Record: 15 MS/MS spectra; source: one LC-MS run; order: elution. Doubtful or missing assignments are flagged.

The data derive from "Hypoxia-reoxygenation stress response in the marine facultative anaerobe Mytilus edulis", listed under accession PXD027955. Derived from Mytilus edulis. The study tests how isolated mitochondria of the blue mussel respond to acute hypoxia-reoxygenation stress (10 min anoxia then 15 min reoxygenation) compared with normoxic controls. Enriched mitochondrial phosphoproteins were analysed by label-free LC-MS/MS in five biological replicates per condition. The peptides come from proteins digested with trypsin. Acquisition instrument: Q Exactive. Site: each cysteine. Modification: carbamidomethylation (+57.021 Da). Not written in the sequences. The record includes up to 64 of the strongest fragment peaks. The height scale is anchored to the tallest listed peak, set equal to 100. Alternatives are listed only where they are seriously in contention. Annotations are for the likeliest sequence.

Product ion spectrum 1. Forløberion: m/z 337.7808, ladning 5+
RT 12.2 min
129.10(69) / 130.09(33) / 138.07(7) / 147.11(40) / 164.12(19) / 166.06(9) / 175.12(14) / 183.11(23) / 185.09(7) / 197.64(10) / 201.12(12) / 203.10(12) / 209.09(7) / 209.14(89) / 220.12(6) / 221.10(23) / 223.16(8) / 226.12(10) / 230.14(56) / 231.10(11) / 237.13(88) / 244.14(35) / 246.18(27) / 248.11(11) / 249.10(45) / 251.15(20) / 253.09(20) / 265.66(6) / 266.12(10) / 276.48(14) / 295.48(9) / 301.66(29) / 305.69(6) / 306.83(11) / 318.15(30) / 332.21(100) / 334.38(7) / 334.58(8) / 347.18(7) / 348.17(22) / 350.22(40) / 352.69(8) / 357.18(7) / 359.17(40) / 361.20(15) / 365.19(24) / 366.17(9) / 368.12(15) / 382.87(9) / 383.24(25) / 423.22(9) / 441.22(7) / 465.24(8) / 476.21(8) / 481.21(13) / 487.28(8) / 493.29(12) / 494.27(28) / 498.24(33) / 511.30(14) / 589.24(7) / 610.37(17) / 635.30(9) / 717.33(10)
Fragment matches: y1 +K = 147.11; y2 +V = 246.18; y3 +H = 383.24; y4 +Q = 511.30; y5 +V = 610.37; y5(2+) = 305.69; b2 +HV = 237.13; b3 +L = 350.22; b4 +H = 487.28; b4(2+) = 244.14; b5(2+) +D = 301.66; b6 +D = 717.33; b6(2+) = 359.17; b7(2+) +K = 423.22; y1-18 = 129.10; y1-17 = 130.09; y4-17 = 494.27; y6-18(2+) = 361.20; b3-18 = 332.21; a2 = 209.14; prec-17(5+) = 334.38; internal-TE-28 = 203.10; internal-LH-28 = 223.16; internal-TE = 231.10; internal-LH = 251.15; internal-HD = 253.09; internal-QH = 266.12; internal-EVQ = 357.18; internal-VQH = 365.19; internal-HDD = 368.12; internal-VLHD = 465.24; internal-LHDD = 481.21; prec-17(5+) 13C = 334.58
Suggested sequence: HVLHDDKTEVQHVK - 99%

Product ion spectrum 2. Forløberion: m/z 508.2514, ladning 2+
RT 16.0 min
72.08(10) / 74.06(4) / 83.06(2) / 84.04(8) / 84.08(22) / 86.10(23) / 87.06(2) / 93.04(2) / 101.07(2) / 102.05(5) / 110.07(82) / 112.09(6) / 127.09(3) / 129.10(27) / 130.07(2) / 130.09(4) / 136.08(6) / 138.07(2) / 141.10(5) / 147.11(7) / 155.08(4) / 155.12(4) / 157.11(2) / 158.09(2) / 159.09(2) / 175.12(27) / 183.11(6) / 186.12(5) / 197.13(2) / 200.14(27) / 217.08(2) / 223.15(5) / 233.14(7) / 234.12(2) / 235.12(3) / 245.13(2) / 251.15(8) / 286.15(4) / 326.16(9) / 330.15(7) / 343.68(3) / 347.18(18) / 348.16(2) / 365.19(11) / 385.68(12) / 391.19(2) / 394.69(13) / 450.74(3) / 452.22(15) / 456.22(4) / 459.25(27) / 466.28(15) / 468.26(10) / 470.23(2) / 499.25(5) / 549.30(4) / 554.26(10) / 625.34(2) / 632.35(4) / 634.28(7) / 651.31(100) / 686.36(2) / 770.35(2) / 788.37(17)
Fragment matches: y1 +R = 175.12; y3 +SE = 391.19; y4 +Y = 554.26; y5 +P = 651.31; y5(2+) = 326.16; y6 +H = 788.37; y6(2+) = 394.69; b3 +NIH = 365.19; y1-18 = 157.11; y1-17 = 158.09; y2-18 = 286.15; y5-17 = 634.28; y6-18 = 770.35; y6-18(2+) = 385.68; b3-18 = 347.18; b6-17(2+) = 348.16; a1 = 87.06; a2 = 200.14; internal-SE = 217.08; internal-IH-28 = 223.15; internal-HP = 235.12; internal-IH = 251.15; immonium E-18 = 84.04; immonium L/I = 86.10; immonium E = 102.05; immonium H = 110.07; immonium R-17 = 112.09; immonium Y = 136.08
Suggested sequence: NIHPYSER - 85%

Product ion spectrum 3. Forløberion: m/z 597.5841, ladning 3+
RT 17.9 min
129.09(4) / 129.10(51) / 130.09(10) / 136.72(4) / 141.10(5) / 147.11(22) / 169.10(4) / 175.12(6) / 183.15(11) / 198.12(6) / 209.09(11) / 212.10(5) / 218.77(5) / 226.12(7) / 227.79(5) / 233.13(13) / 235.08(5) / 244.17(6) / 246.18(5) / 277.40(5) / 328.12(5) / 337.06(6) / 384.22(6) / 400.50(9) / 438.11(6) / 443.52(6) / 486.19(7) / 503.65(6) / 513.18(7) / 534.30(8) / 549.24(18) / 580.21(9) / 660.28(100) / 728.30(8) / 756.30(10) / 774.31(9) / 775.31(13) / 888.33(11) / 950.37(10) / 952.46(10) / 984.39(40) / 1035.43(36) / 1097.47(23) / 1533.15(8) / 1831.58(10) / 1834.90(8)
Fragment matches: no assignments
Suggested sequence: no reliable match

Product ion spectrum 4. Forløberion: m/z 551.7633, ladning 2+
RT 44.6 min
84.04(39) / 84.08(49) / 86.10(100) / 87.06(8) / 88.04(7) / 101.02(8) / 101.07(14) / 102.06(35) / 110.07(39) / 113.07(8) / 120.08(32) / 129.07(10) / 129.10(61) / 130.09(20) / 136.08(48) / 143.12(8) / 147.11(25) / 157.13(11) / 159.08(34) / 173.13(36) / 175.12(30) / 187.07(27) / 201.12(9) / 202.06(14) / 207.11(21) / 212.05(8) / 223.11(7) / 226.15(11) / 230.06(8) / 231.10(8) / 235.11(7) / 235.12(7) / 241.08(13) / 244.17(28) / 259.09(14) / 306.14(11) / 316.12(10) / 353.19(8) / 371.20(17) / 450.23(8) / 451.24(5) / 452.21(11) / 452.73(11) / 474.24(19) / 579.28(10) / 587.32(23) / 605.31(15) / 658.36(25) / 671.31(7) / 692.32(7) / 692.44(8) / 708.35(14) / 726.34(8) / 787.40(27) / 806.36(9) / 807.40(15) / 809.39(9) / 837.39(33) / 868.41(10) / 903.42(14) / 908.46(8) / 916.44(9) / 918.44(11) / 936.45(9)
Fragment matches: y1 +R = 175.12; y4 +STS = 450.23; y6 +FE = 726.34; y8 +AA = 868.41; b2 +AY = 235.11; b3 +A = 306.14; a2 = 207.11; immonium E-18 = 84.04; immonium E = 102.06; immonium F = 120.08; immonium Y = 136.08
Suggested sequence: AYAAFESTSR - 70%

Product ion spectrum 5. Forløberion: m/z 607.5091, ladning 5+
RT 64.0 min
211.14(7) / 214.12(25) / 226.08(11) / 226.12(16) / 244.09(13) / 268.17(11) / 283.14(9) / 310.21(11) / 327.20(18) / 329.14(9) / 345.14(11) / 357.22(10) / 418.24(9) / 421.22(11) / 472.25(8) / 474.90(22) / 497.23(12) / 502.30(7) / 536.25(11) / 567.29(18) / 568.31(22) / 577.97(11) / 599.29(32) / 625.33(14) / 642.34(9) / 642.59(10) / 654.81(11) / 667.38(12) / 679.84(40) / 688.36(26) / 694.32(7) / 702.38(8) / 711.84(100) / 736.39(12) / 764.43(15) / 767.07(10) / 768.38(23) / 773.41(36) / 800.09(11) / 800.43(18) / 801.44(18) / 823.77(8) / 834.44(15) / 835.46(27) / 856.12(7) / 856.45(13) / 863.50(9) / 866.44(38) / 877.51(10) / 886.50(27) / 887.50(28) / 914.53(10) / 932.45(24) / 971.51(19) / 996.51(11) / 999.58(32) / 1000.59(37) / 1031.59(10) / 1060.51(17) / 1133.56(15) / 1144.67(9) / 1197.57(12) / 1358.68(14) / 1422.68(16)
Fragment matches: no assignments
Suggested sequence: no reliable match

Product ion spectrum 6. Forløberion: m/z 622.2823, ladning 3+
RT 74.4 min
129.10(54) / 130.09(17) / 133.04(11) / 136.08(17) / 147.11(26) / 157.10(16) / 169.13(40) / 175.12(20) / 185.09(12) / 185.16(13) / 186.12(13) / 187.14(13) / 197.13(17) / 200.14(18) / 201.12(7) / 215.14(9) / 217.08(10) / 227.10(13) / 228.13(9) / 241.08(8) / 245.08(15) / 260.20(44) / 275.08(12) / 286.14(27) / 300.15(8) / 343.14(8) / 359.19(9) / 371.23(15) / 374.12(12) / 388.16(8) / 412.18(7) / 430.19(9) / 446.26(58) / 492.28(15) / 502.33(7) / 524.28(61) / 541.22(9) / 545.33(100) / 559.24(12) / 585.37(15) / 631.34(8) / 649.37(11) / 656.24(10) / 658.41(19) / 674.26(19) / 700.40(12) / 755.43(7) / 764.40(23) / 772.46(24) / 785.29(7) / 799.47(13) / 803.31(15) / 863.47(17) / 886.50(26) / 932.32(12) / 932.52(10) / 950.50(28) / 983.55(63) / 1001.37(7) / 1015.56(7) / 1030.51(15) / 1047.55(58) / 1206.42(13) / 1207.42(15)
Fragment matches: no assignments
Suggested sequence: unidentified

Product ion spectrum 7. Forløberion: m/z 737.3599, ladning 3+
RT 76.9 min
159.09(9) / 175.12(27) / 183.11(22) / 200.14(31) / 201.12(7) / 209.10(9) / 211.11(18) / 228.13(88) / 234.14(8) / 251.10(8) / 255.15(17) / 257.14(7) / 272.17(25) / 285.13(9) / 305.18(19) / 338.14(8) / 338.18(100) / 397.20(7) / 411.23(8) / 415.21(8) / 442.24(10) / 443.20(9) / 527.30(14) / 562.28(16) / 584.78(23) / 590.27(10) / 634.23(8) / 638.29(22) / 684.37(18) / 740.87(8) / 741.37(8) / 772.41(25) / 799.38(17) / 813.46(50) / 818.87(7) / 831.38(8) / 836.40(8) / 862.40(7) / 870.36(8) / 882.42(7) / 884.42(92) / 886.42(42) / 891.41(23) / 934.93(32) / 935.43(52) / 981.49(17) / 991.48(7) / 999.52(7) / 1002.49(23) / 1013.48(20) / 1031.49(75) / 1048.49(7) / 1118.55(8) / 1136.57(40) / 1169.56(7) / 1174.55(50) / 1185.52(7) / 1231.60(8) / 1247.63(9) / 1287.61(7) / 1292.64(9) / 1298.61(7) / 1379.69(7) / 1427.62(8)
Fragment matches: no assignments
Suggested sequence: unidentified

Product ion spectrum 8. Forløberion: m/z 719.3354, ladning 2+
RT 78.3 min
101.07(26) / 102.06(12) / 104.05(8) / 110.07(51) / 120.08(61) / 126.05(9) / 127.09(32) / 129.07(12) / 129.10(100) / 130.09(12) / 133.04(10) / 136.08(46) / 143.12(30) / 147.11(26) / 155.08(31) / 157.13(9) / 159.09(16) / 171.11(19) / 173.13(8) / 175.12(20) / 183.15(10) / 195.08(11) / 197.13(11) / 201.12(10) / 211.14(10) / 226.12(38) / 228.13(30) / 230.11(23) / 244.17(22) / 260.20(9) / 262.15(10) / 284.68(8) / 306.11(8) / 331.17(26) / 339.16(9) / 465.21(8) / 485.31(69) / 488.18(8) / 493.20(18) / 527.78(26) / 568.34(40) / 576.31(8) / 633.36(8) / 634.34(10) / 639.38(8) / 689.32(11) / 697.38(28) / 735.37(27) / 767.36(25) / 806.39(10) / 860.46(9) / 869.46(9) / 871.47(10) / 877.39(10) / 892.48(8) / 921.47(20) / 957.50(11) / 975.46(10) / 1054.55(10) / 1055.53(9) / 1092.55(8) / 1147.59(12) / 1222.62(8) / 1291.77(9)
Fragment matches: y1 +K = 147.11; y2 +I = 260.20; y4 +PQ = 485.31; y6 +PD = 697.38; y7 +Y = 860.46; b2 +GP = 155.08; y1-18 = 129.10; y1-17 = 130.09; a2 = 127.09; immonium Q = 101.07; immonium E = 102.06; immonium M = 104.05; immonium Y = 136.08
Suggested sequence: GPMEYYPDPQIK - 70%

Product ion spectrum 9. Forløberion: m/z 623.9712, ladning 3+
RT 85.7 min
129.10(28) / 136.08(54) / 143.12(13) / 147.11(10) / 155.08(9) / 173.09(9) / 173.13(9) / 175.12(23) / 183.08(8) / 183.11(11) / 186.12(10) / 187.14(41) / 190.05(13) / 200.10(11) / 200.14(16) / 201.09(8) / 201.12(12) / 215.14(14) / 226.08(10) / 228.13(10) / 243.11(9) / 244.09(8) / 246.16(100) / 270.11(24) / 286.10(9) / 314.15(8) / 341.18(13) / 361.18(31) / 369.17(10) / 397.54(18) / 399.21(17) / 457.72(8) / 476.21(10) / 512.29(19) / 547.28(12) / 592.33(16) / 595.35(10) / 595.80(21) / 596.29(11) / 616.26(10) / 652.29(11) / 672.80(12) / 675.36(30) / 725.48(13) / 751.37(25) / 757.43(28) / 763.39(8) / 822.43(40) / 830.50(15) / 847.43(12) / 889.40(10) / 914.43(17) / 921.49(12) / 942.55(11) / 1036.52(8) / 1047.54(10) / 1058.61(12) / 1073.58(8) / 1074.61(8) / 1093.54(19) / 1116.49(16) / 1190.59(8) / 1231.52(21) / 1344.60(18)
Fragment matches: no assignments
Suggested sequence: unassigned

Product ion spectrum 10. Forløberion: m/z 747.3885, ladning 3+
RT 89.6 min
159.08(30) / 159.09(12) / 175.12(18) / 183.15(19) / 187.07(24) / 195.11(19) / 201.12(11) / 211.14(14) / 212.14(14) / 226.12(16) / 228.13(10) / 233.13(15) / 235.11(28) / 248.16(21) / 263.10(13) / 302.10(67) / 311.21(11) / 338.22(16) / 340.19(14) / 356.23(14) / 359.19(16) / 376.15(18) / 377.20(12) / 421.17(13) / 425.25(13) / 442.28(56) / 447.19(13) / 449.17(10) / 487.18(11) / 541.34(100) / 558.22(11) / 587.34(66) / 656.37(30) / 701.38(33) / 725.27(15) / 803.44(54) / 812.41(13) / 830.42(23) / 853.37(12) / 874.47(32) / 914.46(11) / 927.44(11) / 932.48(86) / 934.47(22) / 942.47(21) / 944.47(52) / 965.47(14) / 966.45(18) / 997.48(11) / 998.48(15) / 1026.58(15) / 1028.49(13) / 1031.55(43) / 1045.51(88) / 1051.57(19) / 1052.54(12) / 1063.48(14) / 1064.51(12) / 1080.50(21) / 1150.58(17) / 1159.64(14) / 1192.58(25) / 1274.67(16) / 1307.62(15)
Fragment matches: no assignments
Suggested sequence: not identified

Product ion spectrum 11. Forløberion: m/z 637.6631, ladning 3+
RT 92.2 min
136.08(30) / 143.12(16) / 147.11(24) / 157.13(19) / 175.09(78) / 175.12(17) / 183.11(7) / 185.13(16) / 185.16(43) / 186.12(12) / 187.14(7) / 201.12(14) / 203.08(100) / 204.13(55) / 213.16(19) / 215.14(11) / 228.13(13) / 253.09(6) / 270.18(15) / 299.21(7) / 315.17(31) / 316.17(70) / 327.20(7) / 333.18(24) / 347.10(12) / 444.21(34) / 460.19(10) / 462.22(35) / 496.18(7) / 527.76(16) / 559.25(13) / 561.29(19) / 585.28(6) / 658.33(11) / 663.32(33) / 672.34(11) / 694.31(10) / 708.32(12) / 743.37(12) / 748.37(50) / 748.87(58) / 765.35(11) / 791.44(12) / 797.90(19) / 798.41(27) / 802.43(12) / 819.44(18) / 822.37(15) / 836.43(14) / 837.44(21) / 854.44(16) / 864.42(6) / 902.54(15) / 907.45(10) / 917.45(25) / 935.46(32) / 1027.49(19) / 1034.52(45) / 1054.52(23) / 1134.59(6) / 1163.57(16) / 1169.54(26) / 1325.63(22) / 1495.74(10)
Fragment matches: no assignments
Suggested sequence: unassigned

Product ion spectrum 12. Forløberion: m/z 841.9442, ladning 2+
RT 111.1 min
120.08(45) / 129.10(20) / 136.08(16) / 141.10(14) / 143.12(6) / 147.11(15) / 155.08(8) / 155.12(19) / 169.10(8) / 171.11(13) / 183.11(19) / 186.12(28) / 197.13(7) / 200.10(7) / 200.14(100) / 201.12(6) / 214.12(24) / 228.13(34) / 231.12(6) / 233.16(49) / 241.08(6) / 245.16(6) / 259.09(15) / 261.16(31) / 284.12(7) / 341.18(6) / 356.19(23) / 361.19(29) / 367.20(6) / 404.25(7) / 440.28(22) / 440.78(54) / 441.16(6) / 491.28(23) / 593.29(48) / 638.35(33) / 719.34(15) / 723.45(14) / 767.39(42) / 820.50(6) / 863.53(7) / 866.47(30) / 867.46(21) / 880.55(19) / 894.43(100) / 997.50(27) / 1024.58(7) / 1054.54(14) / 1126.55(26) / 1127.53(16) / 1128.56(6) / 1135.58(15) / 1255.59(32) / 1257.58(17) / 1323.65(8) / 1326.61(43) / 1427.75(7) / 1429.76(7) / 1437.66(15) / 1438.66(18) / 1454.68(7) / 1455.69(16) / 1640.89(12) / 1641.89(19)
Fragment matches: y1 +K = 147.11; y3 +GY = 367.20; y5 +PE = 593.29; y8 +PGF = 894.43; y11 +GAI = 1135.58; y13 +ST = 1323.65; b2 +FI = 261.16; y1-18 = 129.10; a2 = 233.16; internal-PEG = 284.12; immonium F = 120.08; immonium Y = 136.08
Suggested sequence: FIVSTGAIPGFPEGYK - 90%
Apparently also in the isolation window: NIQAEEMVEFSSGLK/2 at m/z 841.41, with b2 = 228.13; b3 = 356.19; y4 = 404.25; y5 = 491.28; y6 = 638.35; y9 = 997.50; y11 = 1255.59; y13 = 1454.68

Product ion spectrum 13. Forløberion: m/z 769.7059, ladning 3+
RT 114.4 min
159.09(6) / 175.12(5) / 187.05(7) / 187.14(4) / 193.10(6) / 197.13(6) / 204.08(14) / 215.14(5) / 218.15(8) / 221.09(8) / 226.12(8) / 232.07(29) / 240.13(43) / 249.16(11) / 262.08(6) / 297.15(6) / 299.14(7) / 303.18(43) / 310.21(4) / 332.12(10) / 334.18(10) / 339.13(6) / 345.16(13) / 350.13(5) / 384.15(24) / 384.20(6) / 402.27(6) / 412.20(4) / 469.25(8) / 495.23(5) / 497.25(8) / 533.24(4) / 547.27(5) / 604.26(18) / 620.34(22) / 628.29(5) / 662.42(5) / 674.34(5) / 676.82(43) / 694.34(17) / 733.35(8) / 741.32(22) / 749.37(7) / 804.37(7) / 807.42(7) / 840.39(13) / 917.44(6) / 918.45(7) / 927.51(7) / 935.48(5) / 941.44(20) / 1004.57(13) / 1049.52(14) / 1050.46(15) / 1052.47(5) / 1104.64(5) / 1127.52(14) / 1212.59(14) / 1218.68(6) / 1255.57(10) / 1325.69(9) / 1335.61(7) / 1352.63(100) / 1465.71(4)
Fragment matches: no assignments
Suggested sequence: no reliable match

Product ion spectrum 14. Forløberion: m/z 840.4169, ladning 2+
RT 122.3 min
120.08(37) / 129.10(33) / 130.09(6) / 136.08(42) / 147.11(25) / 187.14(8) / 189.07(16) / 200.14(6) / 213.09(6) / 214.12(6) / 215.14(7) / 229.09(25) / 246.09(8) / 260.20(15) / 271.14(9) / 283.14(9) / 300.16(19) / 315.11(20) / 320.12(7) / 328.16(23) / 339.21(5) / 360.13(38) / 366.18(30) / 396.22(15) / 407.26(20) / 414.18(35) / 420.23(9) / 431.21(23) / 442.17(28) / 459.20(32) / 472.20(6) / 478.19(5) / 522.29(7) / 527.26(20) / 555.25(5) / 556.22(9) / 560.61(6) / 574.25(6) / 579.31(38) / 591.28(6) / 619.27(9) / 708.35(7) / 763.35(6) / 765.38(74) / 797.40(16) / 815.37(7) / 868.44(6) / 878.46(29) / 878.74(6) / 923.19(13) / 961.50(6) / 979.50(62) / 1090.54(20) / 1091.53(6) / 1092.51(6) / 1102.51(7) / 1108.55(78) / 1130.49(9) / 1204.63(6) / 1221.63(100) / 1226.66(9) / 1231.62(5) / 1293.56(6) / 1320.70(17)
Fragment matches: y1 +K = 147.11; y2 +I = 260.20; y3 +F = 407.26; y4 +D = 522.29; y5 +G = 579.31; y6 +E = 708.35; y7 +G = 765.38; y8 +L = 878.46; y9 +T = 979.50; y10 +E = 1108.55; y11 +L = 1221.63; y12 +V = 1320.70; b2 +MG = 189.07; b3 +G = 246.09; b4 +N = 360.13; b5 +V = 459.20; y1-18 = 129.10; y1-17 = 130.09; y9-18 = 961.50; y10-18 = 1090.54; y10-17 = 1091.53; b5-17 = 442.17; b6-17 = 555.25; a5 = 431.21; internal-TL-28 = 187.14; internal-NV = 214.12; internal-TL = 215.14; internal-GGN = 229.09; internal-GNV = 271.14; internal-GDF = 320.12; internal-GGNV = 328.16; immonium F = 120.08
Suggested sequence: MGGNVLETLGEGDFIK - 99%

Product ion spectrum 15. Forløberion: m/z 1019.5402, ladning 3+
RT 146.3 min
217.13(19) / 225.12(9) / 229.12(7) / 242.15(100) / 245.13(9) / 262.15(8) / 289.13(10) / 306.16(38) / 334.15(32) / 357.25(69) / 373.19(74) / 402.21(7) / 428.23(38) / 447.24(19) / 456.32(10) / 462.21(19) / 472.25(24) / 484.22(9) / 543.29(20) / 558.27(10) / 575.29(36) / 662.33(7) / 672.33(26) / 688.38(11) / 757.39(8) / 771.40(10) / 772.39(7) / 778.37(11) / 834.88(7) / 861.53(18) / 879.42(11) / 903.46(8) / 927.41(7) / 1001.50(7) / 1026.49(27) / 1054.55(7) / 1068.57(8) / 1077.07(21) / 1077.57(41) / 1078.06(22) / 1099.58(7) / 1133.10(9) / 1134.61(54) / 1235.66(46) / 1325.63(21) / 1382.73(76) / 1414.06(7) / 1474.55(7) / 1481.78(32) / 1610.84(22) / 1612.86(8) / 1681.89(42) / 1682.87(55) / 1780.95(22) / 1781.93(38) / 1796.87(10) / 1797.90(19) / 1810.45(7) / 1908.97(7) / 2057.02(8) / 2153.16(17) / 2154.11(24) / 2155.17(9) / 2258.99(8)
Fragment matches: no assignments
Suggested sequence: unknown